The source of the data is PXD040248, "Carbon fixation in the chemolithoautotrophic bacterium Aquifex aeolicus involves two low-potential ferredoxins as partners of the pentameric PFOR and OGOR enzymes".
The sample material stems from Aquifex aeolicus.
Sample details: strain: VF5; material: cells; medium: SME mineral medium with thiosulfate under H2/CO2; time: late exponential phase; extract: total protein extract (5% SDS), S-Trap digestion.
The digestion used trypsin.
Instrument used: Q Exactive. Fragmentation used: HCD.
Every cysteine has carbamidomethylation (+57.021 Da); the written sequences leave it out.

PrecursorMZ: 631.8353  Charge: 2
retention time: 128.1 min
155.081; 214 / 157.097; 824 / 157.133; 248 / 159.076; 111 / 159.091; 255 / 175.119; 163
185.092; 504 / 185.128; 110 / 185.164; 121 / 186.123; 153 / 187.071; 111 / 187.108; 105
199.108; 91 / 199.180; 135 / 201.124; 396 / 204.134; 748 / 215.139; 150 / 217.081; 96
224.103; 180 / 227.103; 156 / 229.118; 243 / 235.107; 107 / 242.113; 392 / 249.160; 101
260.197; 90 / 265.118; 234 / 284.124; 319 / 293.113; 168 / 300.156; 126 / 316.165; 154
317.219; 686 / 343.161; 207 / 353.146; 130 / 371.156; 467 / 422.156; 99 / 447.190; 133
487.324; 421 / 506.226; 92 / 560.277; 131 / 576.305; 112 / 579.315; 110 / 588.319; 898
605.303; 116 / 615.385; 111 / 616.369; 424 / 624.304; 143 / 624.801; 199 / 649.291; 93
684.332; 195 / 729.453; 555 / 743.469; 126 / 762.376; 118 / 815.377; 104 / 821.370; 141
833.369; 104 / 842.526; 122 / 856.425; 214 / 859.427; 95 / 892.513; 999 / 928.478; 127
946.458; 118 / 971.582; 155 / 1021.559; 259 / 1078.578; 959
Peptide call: SPGEYLEGILGK
ID confidence: 0.99
Theoretical neutral mass: 1261.6554 Da | Precursor error: +0.5 ppm | Share of listed intensity explained: 68% | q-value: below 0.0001 | Protein: tRNA-specific 2-thiouridylase MnmA (mnmA, O67274) | Position in protein: 206-217 | Precursor neutral mass: 1261.656 Da
Assigned peaks:
155.081; 214 PG internal / 157.097; 824 a2 / 157.133; 248 unassigned / 159.076; 111 GE-CO internal / 159.091; 255 unassigned / 175.119; 163 unassigned
185.092; 504 b2 / 185.128; 110 unassigned / 185.164; 121 unassigned / 186.123; 153 y2-H2O / 187.071; 111 GE internal / 187.108; 105 y2-NH3
199.108; 91 unassigned / 199.180; 135 unassigned / 201.124; 396 unassigned / 204.134; 748 y2 / 215.139; 150 unassigned / 217.081; 96 unassigned
224.103; 180 b3-H2O / 227.103; 156 unassigned / 229.118; 243 unassigned / 235.107; 107 unassigned / 242.113; 392 b3 / 249.160; 101 unassigned
260.197; 90 unassigned / 265.118; 234 EY-CO internal / 284.124; 319 PGE internal / 293.113; 168 EY internal / 300.156; 126 LEG internal / 316.165; 154 unassigned
317.219; 686 y3 / 343.161; 207 a4 / 353.146; 130 b4-H2O / 371.156; 467 b4 / 422.156; 99 unassigned / 447.190; 133 PGEY internal
487.324; 421 y5 / 506.226; 92 unassigned / 560.277; 131 unassigned / 576.305; 112 unassigned / 579.315; 110 y11-H2O^2+ / 588.319; 898 y11^2+
605.303; 116 unassigned / 615.385; 111 unassigned / 616.369; 424 y6 / 624.304; 143 unassigned / 624.801; 199 unassigned / 649.291; 93 unassigned
684.332; 195 unassigned / 729.453; 555 y7 / 743.469; 126 unassigned / 762.376; 118 unassigned / 815.377; 104 unassigned / 821.370; 141 unassigned
833.369; 104 b8 / 842.526; 122 unassigned / 856.425; 214 unassigned / 859.427; 95 unassigned / 892.513; 999 y8 / 928.478; 127 unassigned
946.458; 118 b9 / 971.582; 155 unassigned / 1021.559; 259 y9 / 1078.578; 959 y10